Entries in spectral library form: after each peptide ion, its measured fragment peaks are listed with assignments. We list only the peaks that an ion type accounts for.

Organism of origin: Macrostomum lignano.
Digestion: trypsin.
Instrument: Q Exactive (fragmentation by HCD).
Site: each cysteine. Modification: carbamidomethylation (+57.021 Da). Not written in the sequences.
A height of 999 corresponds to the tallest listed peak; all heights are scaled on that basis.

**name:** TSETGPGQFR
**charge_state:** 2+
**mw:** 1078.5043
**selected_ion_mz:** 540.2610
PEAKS
102.055/412 [imm. E]
161.092/612 [a2]
171.077/526 [b2-H2O]
175.119/386 [y1]
189.087/514 [b2]
199.072/140 [int SE-H2O]
213.087/170 [int ET-H2O]
217.082/150 [int SE]
231.098/85 [int ET]
283.140/117 [int PGQ]
300.119/402 [b3-H2O]
302.664/316 [y5++]
318.129/123 [b3]
322.187/236 [y2]
331.174/97 [y6++]
507.267/185 [y4]
604.321/746 [y5]
644.316/94 [y6-NH3]
661.342/999 [y6]
762.390/927 [y7]
873.422/120 [y8-H2O]
891.433/423 [y8]
978.466/98 [y9]
Reliability: high

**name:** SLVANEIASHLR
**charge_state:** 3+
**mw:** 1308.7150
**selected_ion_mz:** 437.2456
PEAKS
102.055/27 [imm. E]
110.072/67 [imm. H]
131.082/58 [int AS-CO]
141.066/43 [int AS-H2O]
143.118/94 [int VA-CO]
158.092/25 [y1-NH3]
159.076/33 [int AS]
171.113/55 [int VA]
173.129/999 [a2]
175.119/114 [y1]
186.087/102 [int AN]
201.124/178 [b2]
216.098/48 [int NE-CO]
226.083/43 [int NE-H2O]
244.093/89 [int NE]
251.150/25 [int HL]
285.155/28 [int VAN]
288.203/46 [y2]
296.135/25 [int ASH]
315.130/78 [int ANE]
338.181/29 [int SHL]
357.176/23 [int NEI]
425.262/37 [y3]
505.772/26 [y9++]
512.295/114 [y4]
583.332/282 [y5]
696.416/127 [y6]
825.459/43 [y7]
939.497/34 [y8]
Reliability: high